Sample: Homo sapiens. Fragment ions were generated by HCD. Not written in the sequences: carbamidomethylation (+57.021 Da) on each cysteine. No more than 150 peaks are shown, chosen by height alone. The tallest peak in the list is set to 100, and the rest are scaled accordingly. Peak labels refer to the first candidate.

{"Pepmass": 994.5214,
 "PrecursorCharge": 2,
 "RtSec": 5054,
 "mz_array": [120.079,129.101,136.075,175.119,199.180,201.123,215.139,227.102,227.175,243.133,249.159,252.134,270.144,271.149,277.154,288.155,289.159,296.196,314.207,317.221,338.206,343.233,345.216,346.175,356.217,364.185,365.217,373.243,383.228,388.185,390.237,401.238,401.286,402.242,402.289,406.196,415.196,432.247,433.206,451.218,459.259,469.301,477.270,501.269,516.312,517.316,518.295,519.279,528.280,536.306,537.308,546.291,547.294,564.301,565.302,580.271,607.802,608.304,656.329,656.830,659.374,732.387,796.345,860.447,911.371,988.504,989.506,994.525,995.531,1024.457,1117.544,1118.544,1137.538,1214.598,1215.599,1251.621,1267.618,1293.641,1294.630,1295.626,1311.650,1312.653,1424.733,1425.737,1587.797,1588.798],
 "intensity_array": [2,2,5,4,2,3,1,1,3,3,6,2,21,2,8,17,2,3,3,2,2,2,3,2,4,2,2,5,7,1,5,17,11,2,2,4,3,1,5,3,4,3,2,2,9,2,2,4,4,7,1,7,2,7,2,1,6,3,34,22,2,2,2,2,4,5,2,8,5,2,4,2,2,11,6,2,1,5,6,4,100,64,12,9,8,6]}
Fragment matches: 1311.650 y11, 1312.653 y11 iso1, 656.329 y11²⁺, 656.830 y11²⁺ iso1, 270.144 b3-H2O, 401.238 b4, 288.155 b3, 1424.733 y12, 1214.598 y10, 401.286 y3, 516.312 y4, 1425.737 y12 iso1, 1587.797 y13, 277.154 internal LY, 546.291 b5-H2O, 564.301 b5, 383.228 b4-H2O, 536.306 a5, 1588.798 y13 iso1, 1294.630 y11-NH3, 1215.599 y10 iso1, 607.802 y10²⁺, 249.159 internal LY-CO, 136.075 immonium Y, 373.243 a4, 988.504 y8, 390.237 internal LLY, 1293.641 y11-H2O, 175.119 y1, 1117.544 y9, 1295.626 y11-NH3 iso1, 201.123 internal SL, 608.304 y10²⁺ iso1, 296.196 internal SLL-H2O, 227.175 internal LL, 314.207 internal SLL, 860.447 y7, 402.242 b4 iso1, 989.506 y8 iso1, 732.387 y6, 477.270 internal SLLY, 271.149 b3-H2O iso1, 659.374 b6-H2O, 547.294 b5-H2O iso1, 402.289 y3 iso1, 199.180 internal LL-CO, 289.159 b3 iso1, 517.316 y4 iso1, 1118.544 y9 iso1, 565.302 b5 iso1, 537.308 a5 iso1, 580.271 internal PPEQQ, 227.102 internal PE
Proposed peptides:
1. SSLLYLPPEQQTDDLLR [99%]
Precursor error: +1.0 ppm
Explained intensity: 84%